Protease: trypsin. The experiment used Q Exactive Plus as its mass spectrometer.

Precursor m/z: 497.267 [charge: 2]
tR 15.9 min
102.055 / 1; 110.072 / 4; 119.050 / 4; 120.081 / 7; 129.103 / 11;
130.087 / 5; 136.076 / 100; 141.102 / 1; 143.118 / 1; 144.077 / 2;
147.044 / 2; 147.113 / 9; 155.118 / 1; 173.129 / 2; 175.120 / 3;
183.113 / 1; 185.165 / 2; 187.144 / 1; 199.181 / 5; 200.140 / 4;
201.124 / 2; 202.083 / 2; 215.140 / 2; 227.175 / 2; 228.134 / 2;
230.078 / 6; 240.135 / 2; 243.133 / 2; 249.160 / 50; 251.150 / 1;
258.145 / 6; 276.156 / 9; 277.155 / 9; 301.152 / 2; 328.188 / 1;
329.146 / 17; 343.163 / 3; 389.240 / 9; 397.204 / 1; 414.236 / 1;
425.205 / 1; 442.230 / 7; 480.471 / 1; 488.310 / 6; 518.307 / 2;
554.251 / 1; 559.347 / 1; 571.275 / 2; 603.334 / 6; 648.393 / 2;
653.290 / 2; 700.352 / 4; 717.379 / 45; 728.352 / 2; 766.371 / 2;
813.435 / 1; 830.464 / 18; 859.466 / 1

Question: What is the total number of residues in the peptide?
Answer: It contains 8 residues.

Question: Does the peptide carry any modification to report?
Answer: Negative.

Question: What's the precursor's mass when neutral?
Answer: Taking the proton mass 1.00728 off the m/z and then multiplying by 2 gives 992.519 Da.

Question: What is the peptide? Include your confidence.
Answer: YLNDVIEK [99%]

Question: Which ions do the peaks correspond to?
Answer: 136.08 (Imm-Y); 249.16 (a2); 717.38 (y6); 830.46 (y7); 329.15 (int(NDV)); 129.10 (y1-H2O); 277.16 (b2); 147.11 (y1); 389.24 (y3); 276.16 (y2); 442.23 (int(LNDV)); 230.08 (int(ND)); 603.33 (y5); 488.31 (y4); 258.15 (y2-H2O); 130.09 (y1-NH3); 700.35 (y6-NH3); 200.14 (int(LN-CO)); 343.16 (int(LND)); 228.13 (int(LN)); 243.13 (int(IE)); 202.08 (int(ND-CO)); 215.14 (int(IE-CO)); 102.06 (Imm-E); 813.44 (y7-NH3); 328.19 (int(DVI))